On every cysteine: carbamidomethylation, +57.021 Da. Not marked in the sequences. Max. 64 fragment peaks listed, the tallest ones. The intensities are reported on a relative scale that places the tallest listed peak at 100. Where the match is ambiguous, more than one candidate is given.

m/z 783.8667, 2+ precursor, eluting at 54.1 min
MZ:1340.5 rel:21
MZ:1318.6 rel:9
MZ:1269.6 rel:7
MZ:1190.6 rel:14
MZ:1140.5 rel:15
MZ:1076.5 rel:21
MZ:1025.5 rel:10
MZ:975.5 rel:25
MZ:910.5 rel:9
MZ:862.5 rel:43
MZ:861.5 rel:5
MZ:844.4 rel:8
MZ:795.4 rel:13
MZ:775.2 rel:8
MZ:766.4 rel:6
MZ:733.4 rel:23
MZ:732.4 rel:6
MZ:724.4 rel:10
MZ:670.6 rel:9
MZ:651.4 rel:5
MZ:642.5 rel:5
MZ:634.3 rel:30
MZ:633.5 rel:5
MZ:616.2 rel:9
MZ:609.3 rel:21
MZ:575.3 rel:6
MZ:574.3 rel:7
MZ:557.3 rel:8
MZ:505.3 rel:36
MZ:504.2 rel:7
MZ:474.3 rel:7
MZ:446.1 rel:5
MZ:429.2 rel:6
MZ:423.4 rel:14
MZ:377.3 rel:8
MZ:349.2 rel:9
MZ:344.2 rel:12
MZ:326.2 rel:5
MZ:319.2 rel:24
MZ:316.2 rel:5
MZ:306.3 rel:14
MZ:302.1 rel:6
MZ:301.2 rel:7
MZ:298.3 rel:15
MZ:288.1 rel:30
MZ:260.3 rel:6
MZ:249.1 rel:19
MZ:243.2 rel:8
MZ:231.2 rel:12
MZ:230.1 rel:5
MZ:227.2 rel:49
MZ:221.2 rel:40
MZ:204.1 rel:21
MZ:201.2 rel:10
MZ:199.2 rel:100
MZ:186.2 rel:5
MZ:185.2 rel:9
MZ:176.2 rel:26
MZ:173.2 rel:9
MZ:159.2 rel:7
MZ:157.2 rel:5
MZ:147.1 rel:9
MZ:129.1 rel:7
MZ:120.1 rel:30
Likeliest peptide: IIAEDDDADGEYIK
Conf.: 99%
Alternative assignments: nothing close
Molecular formula: C67H103N15O28
Calculated mass: 1565.7097 Da
Precursor mass error: +5.8 ppm
Matched intensity: 34%
Measured neutral mass: 1565.719 Da
Residues whose order the peaks leave open: G10-E11
Identified fragments:
y1-18 129.1
y1 147.1
a2 199.2
b2 227.2
y2-17 243.2
y2 260.3
b3 298.3
y3 423.4
y9-18^2+ 504.2
y5 609.3
y6 724.4
y7 795.4
y8 910.5
y9 1025.5
y10 1140.5
y11 1269.6
y12 1340.5

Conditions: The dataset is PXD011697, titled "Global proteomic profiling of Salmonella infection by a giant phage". Taxonomy: Salmonella phage SPN3US. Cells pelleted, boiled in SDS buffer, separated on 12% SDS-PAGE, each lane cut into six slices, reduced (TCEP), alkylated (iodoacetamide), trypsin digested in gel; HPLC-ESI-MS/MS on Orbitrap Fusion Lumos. Conditions of this sample: material: cells; medium: M9CA medium with glucose. Digestion enzyme: trypsin. Tandem mass spectra were obtained on Orbitrap Fusion Lumos. Fragments were measured at unit resolution, so match them within 0.5 m/z.